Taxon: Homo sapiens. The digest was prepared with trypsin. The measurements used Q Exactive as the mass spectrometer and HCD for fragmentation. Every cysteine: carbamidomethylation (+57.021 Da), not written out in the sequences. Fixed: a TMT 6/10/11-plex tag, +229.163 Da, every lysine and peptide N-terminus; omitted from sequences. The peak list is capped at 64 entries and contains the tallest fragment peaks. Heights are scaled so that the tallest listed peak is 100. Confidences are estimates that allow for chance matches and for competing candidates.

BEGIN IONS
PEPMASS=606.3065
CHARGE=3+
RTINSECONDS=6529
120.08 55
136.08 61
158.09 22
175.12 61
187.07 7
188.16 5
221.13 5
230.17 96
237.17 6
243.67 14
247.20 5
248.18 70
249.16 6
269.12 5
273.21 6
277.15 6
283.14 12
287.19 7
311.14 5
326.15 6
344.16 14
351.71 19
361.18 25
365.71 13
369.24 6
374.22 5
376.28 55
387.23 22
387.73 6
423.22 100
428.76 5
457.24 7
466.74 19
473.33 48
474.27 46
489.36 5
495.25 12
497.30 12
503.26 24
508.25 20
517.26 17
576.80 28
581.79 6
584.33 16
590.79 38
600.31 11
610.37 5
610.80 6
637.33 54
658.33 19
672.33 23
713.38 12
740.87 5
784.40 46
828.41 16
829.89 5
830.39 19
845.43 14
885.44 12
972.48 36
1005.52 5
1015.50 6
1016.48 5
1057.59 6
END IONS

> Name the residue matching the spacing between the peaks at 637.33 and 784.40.
The gap equals 147.07 and corresponds to phenylalanine (F), which has a residue mass of 147.07.

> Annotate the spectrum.
120.08,immonium F
136.08,immonium Y
158.09,y_1-NH3
175.12,y_1
187.07,int(GE)
230.17,whole tag
249.16,int(YL-CO)
277.15,int(YL)
283.14,int(FY-CO)
311.14,int(FY)
344.16,y_3-NH3
361.18,y_3
365.71,b_4++
423.22,b_5++
457.24,y_4-NH3
466.74,b_6++
474.27,y_4
497.30,b_2-NH3
508.25,b_7-H2O++
517.26,b_7++
581.79,b_8-H2O++
584.33,b_3-NH3
590.79,b_8++
600.31,precursor-H2O+++
637.33,y_5
672.33,b_9++
713.38,b_4-NH3
784.40,y_6
828.41,b_5-NH3
845.43,b_5
885.44,y_7
972.48,y_8
1015.50,b_7-H2O
1016.48,b_7-NH3

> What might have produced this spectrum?
RQSEDSTFYLGER
How sure: 0.99

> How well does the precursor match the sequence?
The deviation from the calculated m/z of 606.3058 is +1.2 ppm.

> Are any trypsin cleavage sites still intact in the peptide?
After R1; 1 in total.